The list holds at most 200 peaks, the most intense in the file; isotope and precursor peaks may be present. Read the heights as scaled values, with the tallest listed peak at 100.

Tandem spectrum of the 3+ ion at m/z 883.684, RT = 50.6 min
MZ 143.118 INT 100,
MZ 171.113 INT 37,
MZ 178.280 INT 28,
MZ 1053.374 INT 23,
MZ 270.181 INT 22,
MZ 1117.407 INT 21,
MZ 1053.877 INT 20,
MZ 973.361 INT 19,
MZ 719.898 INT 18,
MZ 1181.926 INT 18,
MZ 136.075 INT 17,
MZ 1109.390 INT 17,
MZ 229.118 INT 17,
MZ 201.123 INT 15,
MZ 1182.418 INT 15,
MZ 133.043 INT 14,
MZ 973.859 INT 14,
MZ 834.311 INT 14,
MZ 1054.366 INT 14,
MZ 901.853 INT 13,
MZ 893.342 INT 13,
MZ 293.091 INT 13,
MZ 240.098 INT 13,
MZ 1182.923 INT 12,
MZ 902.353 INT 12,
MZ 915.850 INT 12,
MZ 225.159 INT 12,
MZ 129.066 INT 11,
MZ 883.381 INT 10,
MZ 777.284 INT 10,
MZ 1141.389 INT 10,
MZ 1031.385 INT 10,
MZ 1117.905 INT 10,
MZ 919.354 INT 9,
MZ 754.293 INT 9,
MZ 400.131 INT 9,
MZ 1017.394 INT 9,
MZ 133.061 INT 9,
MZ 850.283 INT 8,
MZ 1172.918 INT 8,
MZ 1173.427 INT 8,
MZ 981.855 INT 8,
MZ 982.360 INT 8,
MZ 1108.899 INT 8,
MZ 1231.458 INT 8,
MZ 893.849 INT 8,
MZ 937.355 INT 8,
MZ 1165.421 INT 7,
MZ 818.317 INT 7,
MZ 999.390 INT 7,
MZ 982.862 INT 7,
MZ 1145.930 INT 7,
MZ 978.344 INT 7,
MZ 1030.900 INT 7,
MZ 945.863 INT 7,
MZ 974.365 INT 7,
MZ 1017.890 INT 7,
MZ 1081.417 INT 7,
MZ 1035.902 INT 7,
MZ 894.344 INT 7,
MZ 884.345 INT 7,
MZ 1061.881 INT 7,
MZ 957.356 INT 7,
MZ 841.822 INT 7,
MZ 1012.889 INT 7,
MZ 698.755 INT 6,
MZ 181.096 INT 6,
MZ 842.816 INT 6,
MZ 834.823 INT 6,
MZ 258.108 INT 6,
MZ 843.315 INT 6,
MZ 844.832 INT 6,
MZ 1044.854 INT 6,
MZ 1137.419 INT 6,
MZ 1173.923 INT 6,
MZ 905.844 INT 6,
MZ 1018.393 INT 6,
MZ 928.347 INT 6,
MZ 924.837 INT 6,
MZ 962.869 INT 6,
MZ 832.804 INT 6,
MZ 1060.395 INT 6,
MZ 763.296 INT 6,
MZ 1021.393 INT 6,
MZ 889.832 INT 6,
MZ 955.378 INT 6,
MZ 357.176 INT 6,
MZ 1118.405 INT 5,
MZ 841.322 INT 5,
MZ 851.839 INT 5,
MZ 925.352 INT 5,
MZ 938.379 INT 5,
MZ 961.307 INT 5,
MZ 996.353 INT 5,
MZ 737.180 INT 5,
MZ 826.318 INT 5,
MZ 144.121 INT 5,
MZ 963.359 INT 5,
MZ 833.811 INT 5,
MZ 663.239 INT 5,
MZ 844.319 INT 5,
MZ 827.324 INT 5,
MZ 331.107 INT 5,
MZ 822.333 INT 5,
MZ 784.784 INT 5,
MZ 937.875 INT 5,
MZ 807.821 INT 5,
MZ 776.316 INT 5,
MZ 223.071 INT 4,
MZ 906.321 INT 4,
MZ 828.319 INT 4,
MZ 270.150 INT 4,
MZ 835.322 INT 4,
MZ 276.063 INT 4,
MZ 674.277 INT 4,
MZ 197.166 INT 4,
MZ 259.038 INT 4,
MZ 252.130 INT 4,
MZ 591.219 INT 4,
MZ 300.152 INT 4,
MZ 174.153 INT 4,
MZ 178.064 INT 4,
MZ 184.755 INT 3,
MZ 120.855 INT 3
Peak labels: y_1 at 133.061; y_2 at 293.091; y_5 at 737.180; y_6 at 850.283; y_7 at 978.344; y_8 at 1141.389; b_2 at 171.113; b_3 at 270.181; y_2-NH3 at 276.063; y_7-NH3 at 961.307; a_2 at 143.118; int(VEQ) at 357.176; imm C(cam) at 133.043; imm Y at 136.075; a_2 iso1 at 144.121
Leading candidate: GIVEQC(cam)C(cam)TSIC(cam)SLYQLENYC(cam)N with a calcium ion in place of two protons (+37.947 Da); the site is not settled
ID confidence: low, 40%
Close rivals: another sequence or form (low, 60%)

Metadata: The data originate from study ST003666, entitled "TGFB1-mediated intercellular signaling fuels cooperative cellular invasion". The sample comes from Homo sapiens. Conditioned media from leader and follower cultures; label-free LC-MS/MS proteomics on Orbitrap Fusion Lumos, searched against human UniProtKB/Swiss-Prot. The sample: material: conditioned medium; strain: leader subpopulation. The digestion used trypsin. The mass spectrometer used was Thermo Orbitrap Fusion Lumos Tribrid, with HCD as the fragmentation method.